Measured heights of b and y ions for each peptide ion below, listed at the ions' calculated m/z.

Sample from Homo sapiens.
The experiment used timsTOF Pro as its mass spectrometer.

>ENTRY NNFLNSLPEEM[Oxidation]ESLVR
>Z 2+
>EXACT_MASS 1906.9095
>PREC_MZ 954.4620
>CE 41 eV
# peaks
(229.093, 3332) "b2",
(274.187, 2162) "y2",
(376.162, 9999) "b3",
(387.271, 6308) "y3",
(489.246, 4414) "b4",
(603.289, 2973) "b5",
(603.346, 2252) "y5",
(690.321, 4956) "b6",
(803.405, 3603) "b7",
(879.424, 3332) "y7",
(1029.500, 2162) "b9",
(1105.519, 5766) "y9",
(1218.604, 2522) "y10"
//

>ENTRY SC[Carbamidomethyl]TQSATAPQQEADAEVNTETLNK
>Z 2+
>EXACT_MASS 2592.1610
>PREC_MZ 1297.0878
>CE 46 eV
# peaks
(261.156, 5170) "y2",
(349.118, 3742) "b3",
(374.240, 5507) "y3",
(475.287, 3332) "y4",
(477.176, 748) "b4",
(564.208, 2654) "b5",
(604.330, 4082) "y5",
(635.245, 7753) "b6",
(705.378, 3877) "y6",
(736.293, 3469) "b7",
(807.330, 9999) "b8",
(819.421, 3332) "y7",
(904.383, 3198) "b9",
(918.489, 1769) "y8",
(1032.442, 2925) "b10",
(1047.532, 3401) "y9",
(1118.569, 3264) "y10",
(1160.500, 680) "b11",
(1233.596, 748) "y11",
(1289.543, 680) "b12",
(1304.633, 2448) "y12",
(1360.580, 3198) "b13",
(1475.607, 2380) "b14",
(1675.686, 748) "b16"
//

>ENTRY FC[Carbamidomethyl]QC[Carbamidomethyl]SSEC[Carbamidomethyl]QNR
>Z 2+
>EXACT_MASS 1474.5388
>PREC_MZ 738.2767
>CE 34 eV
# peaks
(289.162, 1030) "y2",
(308.106, 2169) "b2",
(417.220, 2978) "y3",
(436.165, 1911) "b3",
(577.251, 9999) "y4",
(596.196, 1911) "b4",
(683.228, 882) "b5",
(706.294, 956) "y5",
(793.326, 2463) "y6",
(880.358, 551) "y7",
(1040.388, 368) "y8",
(1168.447, 1728) "y9"
//

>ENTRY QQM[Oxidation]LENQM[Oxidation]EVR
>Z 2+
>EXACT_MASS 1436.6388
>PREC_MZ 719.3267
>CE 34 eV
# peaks
(257.124, 5561) "b2",
(274.187, 3562) "y2",
(403.230, 4187) "y3",
(404.160, 1813) "b3",
(550.265, 9247) "y4",
(646.286, 2876) "b5",
(678.324, 9999) "y5",
(760.329, 1312) "b6",
(792.367, 1625) "y6",
(921.409, 5312) "y7",
(1034.494, 3188) "y8",
(1181.529, 2312) "y9"
//

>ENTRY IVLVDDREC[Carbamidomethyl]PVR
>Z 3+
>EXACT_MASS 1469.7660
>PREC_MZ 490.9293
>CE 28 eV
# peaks
(213.160, 269) "b2",
(274.187, 2990) "y2",
(371.240, 1778) "y3",
(408.711, 1725) "y6++",
(466.224, 7328) "y7++",
(523.738, 4177) "y8++",
(531.271, 2129) "y4",
(573.272, 3801) "y9++",
(599.300, 1564) "b10++",
(629.814, 9999) "y10++",
(660.313, 1941) "y5",
(679.348, 8354) "y11++",
(1100.541, 2075) "b9"
//

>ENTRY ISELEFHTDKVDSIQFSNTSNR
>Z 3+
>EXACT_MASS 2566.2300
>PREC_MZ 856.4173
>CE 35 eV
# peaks
(289.162, 1114) "y2",
(330.166, 1164) "b3",
(376.194, 1189) "y3",
(413.196, 1848) "y7++",
(443.250, 557) "b4",
(477.225, 1772) "y8++",
(477.242, 1544) "y4",
(533.767, 1291) "y9++",
(572.293, 1494) "b5",
(591.284, 2734) "y5",
(600.798, 1772) "b10++",
(650.333, 2076) "b11++",
(678.317, 3139) "y6",
(707.846, 2912) "b12++",
(719.361, 354) "b6",
(748.379, 2202) "y13++",
(751.362, 1341) "b13++",
(805.892, 1975) "y14++",
(807.904, 1924) "b14++",
(825.385, 3874) "y7",
(856.416, 8656) "y15++",
(856.420, 9999) "b7",
(871.933, 3012) "b15++",
(924.945, 1671) "y16++",
(945.468, 1417) "b16++",
(953.444, 1671) "y8",
(988.984, 1316) "b17++",
(998.480, 1772) "y17++",
(1063.001, 1898) "y18++",
(1066.528, 633) "y9",
(1072.495, 1620) "b9",
(1096.529, 1164) "b19++",
(1119.543, 1747) "y19++",
(1140.045, 1139) "b20++",
(1153.560, 1417) "y10",
(1184.064, 3164) "y20++",
(1200.589, 253) "b10",
(1227.580, 1595) "y21++",
(1268.587, 759) "y11",
(1299.658, 861) "b11"
//

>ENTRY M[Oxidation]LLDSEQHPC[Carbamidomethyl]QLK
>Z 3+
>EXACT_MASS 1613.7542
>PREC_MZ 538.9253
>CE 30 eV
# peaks
(260.197, 9315) "y2",
(261.127, 6850) "b2",
(374.211, 7397) "b3",
(489.238, 6850) "b4",
(548.286, 5888) "y4",
(563.769, 9999) "y9++",
(576.270, 5205) "b5",
(614.260, 6161) "b10++",
(621.283, 7944) "y10++",
(645.339, 6025) "y5",
(677.825, 8627) "y11++",
(705.312, 3152) "b6",
(782.398, 8217) "y6",
(833.371, 8080) "b7",
(910.456, 3152) "y7",
(1039.499, 3425) "y8",
(1126.531, 1369) "y9",
(1241.558, 9452) "y10"
//

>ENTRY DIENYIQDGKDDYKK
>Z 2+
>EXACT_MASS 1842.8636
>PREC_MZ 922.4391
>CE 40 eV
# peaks
(229.118, 3679) "b2",
(275.208, 4560) "y2",
(438.271, 6879) "y3",
(472.204, 3999) "b4",
(553.298, 5517) "y4",
(635.267, 9999) "b5",
(668.325, 7519) "y5",
(748.351, 3759) "b6",
(853.441, 4160) "y7",
(968.468, 1839) "y8",
(1048.458, 2159) "b9",
(1096.527, 2080) "y9",
(1209.611, 1760) "y10",
(1406.607, 3679) "b12"
//

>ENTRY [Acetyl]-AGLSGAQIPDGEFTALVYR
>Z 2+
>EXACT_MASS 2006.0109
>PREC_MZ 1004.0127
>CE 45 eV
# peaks
(284.160, 5952) "b3",
(371.193, 9999) "b4",
(428.214, 4643) "b5",
(499.251, 6547) "b6",
(550.335, 8930) "y4",
(627.310, 4880) "b7",
(722.420, 4284) "y6",
(740.394, 5000) "b8",
(869.488, 1190) "y7",
(1055.552, 1428) "y9",
(1267.632, 3808) "y11",
(1380.716, 2739) "y12"
//

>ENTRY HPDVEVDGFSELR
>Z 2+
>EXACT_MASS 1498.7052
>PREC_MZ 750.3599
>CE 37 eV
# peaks
(235.119, 5761) "b2",
(288.203, 5986) "y2",
(350.146, 4802) "b3",
(417.246, 2712) "y3",
(449.214, 6103) "b4",
(504.278, 4350) "y4",
(578.257, 2429) "b5",
(651.346, 3276) "y5",
(677.325, 3784) "b6",
(708.367, 9999) "y6",
(792.352, 734) "b7",
(823.394, 9828) "y7",
(922.463, 3503) "y8",
(996.442, 1243) "b9",
(1051.505, 3559) "y9",
(1083.474, 1243) "b10",
(1150.574, 3728) "y10",
(1212.517, 1356) "b11",
(1265.601, 4238) "y11",
(1325.601, 678) "b12",
(1362.654, 2712) "y12"
//

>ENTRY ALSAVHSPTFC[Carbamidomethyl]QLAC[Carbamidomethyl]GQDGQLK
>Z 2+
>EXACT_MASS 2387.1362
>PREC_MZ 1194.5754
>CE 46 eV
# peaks
(445.277, 7626) "y4",
(560.304, 9999) "y5",
(579.325, 3728) "b6",
(666.357, 6103) "b7",
(745.384, 7118) "y7",
(763.410, 5424) "b8",
(905.415, 6611) "y8",
(1011.526, 6103) "b10",
(1089.536, 8134) "y10"
//

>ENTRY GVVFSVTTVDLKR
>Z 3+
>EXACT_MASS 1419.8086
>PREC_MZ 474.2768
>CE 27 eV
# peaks
(256.166, 9013) "b3",
(366.224, 6664) "y6++",
(416.298, 7035) "y3",
(490.266, 5429) "b5",
(531.325, 8520) "y4",
(583.332, 9628) "y10++",
(630.393, 1357) "y5",
(731.441, 6791) "y6",
(832.489, 9999) "y7",
(1018.589, 1482) "y9"
//

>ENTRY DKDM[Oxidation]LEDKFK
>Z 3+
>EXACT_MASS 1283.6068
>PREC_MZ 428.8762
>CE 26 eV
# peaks
(244.129, 3127) "b2",
(269.155, 3537) "y4++",
(294.181, 2461) "y2",
(310.141, 2256) "b5++",
(359.156, 2256) "b3",
(422.276, 3230) "y3",
(463.736, 4716) "y7++",
(506.192, 4716) "b4",
(521.250, 2153) "y8++",
(537.303, 9999) "y4",
(569.758, 5024) "b9++",
(585.297, 3076) "y9++",
(619.276, 513) "b5",
(666.346, 6562) "y5",
(779.430, 1230) "y6",
(863.345, 1384) "b7",
(926.465, 1025) "y7",
(991.440, 4204) "b8"
//